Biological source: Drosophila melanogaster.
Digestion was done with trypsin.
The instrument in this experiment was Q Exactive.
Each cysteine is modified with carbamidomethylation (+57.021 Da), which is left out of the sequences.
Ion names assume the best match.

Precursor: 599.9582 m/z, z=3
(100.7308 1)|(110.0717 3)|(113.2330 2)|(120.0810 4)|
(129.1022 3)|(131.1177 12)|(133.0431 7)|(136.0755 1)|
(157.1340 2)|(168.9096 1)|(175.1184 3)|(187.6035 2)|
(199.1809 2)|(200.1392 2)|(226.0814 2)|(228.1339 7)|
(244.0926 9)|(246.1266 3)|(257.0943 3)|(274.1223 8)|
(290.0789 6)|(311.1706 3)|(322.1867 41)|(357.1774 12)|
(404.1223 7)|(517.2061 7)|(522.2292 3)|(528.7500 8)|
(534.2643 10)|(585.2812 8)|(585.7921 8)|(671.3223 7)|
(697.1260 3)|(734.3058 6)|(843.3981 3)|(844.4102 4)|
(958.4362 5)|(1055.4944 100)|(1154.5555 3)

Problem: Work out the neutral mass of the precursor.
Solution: The m/z less the proton mass (1.00728), all multiplied by 3, is 1796.853 Da.

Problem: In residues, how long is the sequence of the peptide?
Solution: Length: 15 residues.

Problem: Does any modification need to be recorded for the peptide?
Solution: No, nothing to report.

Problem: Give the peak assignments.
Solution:
175.1184 y1+ +R
322.1867 y2+ +F
534.2643 y4+ +PD
671.3223 y5+ +H
843.3981 y7+ +AT
958.4362 y8+ +D
1055.4944 y9+ +P
274.1223 b2+ +IC
517.2061 b4+ +EN
246.1266 a2+
200.1392 internal NL-CO
226.0814 internal EN-H2O
228.1339 internal NL
244.0926 internal EN
290.0789 internal CE
357.1774 internal ENL
404.1223 internal CEN
522.2292 internal PDATH
110.0717 immonium H
120.0810 immonium F
133.0431 immonium C(cam)

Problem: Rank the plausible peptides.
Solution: {"ICENLLPDATHPDFR": "99%"}

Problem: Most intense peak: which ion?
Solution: Ion y9+ is the peak at m/z 1055.4944: the last 9 residues (PDATHPDFR), charge 1+.